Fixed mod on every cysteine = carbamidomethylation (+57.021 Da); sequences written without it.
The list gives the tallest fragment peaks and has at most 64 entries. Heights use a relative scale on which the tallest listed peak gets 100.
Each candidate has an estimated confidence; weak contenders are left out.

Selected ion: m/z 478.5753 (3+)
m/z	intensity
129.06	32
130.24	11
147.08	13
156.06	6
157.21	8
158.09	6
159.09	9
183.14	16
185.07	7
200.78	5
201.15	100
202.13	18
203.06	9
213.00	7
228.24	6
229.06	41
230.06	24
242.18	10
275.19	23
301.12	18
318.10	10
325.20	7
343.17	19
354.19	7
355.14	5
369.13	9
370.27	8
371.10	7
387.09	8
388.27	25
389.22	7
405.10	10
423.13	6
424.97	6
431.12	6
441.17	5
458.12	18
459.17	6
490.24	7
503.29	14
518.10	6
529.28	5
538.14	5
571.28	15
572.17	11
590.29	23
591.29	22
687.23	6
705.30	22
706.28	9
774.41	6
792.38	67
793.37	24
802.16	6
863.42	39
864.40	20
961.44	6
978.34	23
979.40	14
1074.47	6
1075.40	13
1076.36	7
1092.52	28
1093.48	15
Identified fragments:
147.08,y1+ +K
275.19,y2+ +K
388.27,y3+ +L
503.29,y4+ +D
590.29,y5+ +S
705.30,y6+ +D
792.38,y7+ +S
863.42,y8+ +A
978.34,y9+ +D
490.24,y9++
1092.52,y10+ +N
229.06,b2+ +ID
571.28,b5+ +IND
129.06,y1-H2O+
774.41,y7-H2O+
961.44,y9-NH3+
1074.47,y10-H2O+
201.15,a2+
389.22,y3+ M+1
706.28,y6+ M+1
793.37,y7+ M+1
864.40,y8+ M+1
979.40,y9+ M+1
1093.48,y10+ M+1
Top candidate: IDINDASDSDLKK
Match probability: 99%
PTMs: none; Elemental formula: C59H100N16O25; Error: -0.3 ppm; Share of listed intensity explained: 60%; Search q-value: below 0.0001; Source protein: Helix-hairpin-helix domain-containing protein (Tery_2786, Q110V7); Taxon: Trichodesmium erythraeum; Neutral mass: 1432.704 Da

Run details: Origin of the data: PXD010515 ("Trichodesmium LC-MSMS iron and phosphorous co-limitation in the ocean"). The sample is from Trichodesmium erythraeum IMS101. Sample details: strain: IMS101. Proteolytic enzyme: trypsin. Instrument = Orbitrap Fusion. Fragment tolerance: 0.5 m/z.